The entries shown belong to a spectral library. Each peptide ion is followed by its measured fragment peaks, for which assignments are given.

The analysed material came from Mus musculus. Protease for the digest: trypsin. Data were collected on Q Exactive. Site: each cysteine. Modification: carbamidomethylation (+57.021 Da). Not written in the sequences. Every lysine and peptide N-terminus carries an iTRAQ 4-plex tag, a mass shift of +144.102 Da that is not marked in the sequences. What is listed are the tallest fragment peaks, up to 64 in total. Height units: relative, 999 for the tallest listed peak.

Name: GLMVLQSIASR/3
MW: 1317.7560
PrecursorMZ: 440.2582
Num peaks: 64
101.071 84 immonium Q
104.053 50 immonium M
110.071 78
112.087 27 immonium R-NH3
120.081 251
131.118 31
136.076 86
145.108 96 intact tag
158.092 135 y1-NH3
159.076 43 int AS
159.092 26
173.128 151 int SI-CO
175.119 311 y1
198.087 43
201.124 61 int SI
202.130 105 b1
228.052 139
230.199 25
245.124 137 y2-NH3
246.156 29
258.193 52
262.151 78 y2
266.149 25
272.160 30 int SIA
287.219 115 a2
291.214 113
294.144 30
298.150 28
311.172 44
312.155 27
315.214 538 b2
316.161 109 y3-NH3
322.179 45 y6-H2O++
327.213 55
333.188 331 y3
348.236 141
359.241 31
370.257 46
406.204 37
418.260 297 a3
444.252 42
445.252 53
446.254 999 b3
463.262 99
472.325 31
477.239 30
515.291 41 y5-H2O
517.329 153 a4
533.304 501 y5
541.347 84
544.326 27
545.324 582 b4
559.355 36
564.316 38
612.385 66
626.323 65
630.395 27
643.352 73 y6-H2O
644.335 186 y6-NH3
658.407 57 b5
661.363 202 y6
683.387 26
734.425 46
774.446 39 y7
Confidence: 99%

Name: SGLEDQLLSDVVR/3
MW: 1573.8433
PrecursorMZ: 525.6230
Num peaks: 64
102.055 67 immonium E
120.081 70
136.076 81
145.108 90 intact tag
157.097 68
167.082 167
175.119 319 y1
185.092 94
238.119 262
244.093 71 int DQ
256.129 161
257.161 104 y2-NH3
274.187 63 y2
277.164 60
291.162 266
291.215 252
302.134 90 int SDV
318.683 167
319.673 166
327.120 85
327.688 87
332.681 81
341.686 579
362.252 107
367.210 140
368.199 150
373.255 383 y3
374.253 164 a3
381.207 125
390.211 71
402.247 378 b3
410.725 107
415.717 421
419.731 66
424.723 737
433.728 254
444.258 259
446.244 94
451.236 144
460.240 177
461.320 68
469.247 60
488.283 189 y4
531.290 428 b4
553.322 143
563.298 126
565.273 88
575.315 999 y5
581.317 349
628.306 70 b5-H2O
630.321 82
636.308 68
636.364 59
638.336 251
646.317 613 b5
654.371 69
663.344 352
670.387 73 y6-H2O
682.365 278
688.399 882 y6
746.381 109 a6
774.376 862 b6
801.484 212 y7
887.461 130 b7
Confidence: 99%

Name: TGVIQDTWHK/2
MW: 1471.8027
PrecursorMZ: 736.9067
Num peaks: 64
110.071 164 immonium H
145.108 249 intact tag
149.609 58
149.618 115
149.640 123
156.076 74
158.092 116
174.134 197
175.119 577
187.071 57
202.130 256
218.162 88 a1
228.134 129
228.183 56
244.092 52
246.156 79 b1
291.215 465 y1
303.178 354 b2
326.146 70
331.173 212
341.219 101 int VIQ
344.156 90
361.183 58
374.250 220 a3
386.203 59
388.194 242
402.246 268 b3
414.199 54
417.219 63
428.274 327 y2
445.216 999
472.215 68
489.242 56
515.331 105 b4
527.282 66 y7-H2O++
530.305 467
558.300 849
559.247 70
576.273 160
614.351 92 y3
643.390 114 b5
671.385 457
673.288 127
690.316 314
715.400 115 y4
758.417 113 b6
784.468 84
803.401 377
812.425 110
830.427 96 y5
841.454 77 b7-H2O
916.483 551
941.467 63 y6-NH3
1029.572 133
1071.570 100 y7
1086.589 138
1143.612 407
1254.641 52
1267.663 68
1272.653 186
1311.671 51
1312.656 109
1328.706 90
1329.677 954
Confidence: 99%